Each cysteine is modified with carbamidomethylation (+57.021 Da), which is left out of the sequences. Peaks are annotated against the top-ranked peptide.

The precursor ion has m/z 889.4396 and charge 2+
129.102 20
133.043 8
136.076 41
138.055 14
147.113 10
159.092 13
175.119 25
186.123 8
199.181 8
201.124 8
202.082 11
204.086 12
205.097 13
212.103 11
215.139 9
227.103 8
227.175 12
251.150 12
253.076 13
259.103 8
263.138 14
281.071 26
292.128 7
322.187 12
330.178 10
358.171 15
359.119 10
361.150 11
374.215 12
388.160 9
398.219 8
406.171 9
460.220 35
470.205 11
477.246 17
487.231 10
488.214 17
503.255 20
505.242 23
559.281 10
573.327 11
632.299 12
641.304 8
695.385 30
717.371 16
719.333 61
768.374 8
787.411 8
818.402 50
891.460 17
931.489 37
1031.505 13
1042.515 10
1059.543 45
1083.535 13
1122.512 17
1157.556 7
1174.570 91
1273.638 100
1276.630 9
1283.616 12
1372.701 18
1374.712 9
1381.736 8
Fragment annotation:
ion	m/z
y_1 +R	175.119
y_3 +QA	374.215
y_4 +E	503.255
y_5 +E	632.299
y_7 +VS	818.402
y_8 +L	931.489
y_10 +DQ	1174.570
y_11 +V	1273.638
y_12 +V	1372.701
b_2 +FG	205.097
b_3 +S	292.128
b_4 +N	406.171
b_5 +V	505.242
b_7 +VD	719.333
b_10 +QLV	1059.543
y_10-NH3	1157.556
b_4-H2O	388.160
b_5-H2O	487.231
b_5-NH3	488.214
b_10-NH3	1042.515
a_5	477.246
int(SN)	202.082
int(GSN)	259.103
int(GSNV)	358.171
Matches:
1) FGSNVVDQLVSEEQAR - firm, 99%
Molecular formula: C75H120N22O28
Theoretical neutral mass: 1776.8642 Da
Mass error: +0.2 ppm
Backbone bonds with an ion: 13 of 15
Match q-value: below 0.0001

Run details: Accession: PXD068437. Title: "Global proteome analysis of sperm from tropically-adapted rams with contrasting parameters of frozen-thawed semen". Material from Ovis aries was analysed. Conditions of this sample: strain: hair sheep. Protease used: trypsin. The mass spectrometer was Q Exactive Plus.